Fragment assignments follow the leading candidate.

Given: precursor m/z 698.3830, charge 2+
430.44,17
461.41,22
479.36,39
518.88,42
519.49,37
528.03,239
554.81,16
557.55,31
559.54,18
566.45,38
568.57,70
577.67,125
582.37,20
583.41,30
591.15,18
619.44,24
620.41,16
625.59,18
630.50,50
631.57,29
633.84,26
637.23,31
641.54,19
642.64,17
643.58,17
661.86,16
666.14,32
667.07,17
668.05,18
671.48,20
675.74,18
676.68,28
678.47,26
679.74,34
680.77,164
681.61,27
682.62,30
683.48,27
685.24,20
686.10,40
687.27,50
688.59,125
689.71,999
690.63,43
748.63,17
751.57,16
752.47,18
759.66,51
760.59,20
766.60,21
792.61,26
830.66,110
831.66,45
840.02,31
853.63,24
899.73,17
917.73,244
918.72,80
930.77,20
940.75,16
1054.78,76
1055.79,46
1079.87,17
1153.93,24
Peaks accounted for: 630.50 = y6, 759.66 = y7, 830.66 = y8, 917.73 = y9, 1054.78 = y10, 528.03 = y10++, 1153.93 = y11, 577.67 = y11++, 479.36 = b4, 566.45 = b5, 766.60 = b7, 853.63 = b8, 461.41 = b4-H2O, 619.44 = b6-H2O, 689.71 = prec-H2O++, 760.59 = y7 isotope, 831.66 = y8 isotope, 918.72 = y9 isotope, 1055.79 = y10 isotope
ID: EIVHSAESILAAR
Confidence: 0.99
PTMs: none
Calculated mass: 1394.7518 Da
Precursor mass error: -0.2 ppm
Intensity explained: 62%
Observed mass: 1394.751 Da

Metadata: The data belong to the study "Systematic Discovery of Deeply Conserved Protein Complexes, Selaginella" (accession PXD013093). Taxonomy: Selaginella moellendorffii. Conditions of this sample: run type: fraction series; material: green tissue; extract: native protein extract, size exclusion chromatography; fraction: SEC fraction 20. The protease here was trypsin. The instrument was Orbitrap Fusion Lumos. Fragment tolerance: 0.5 m/z.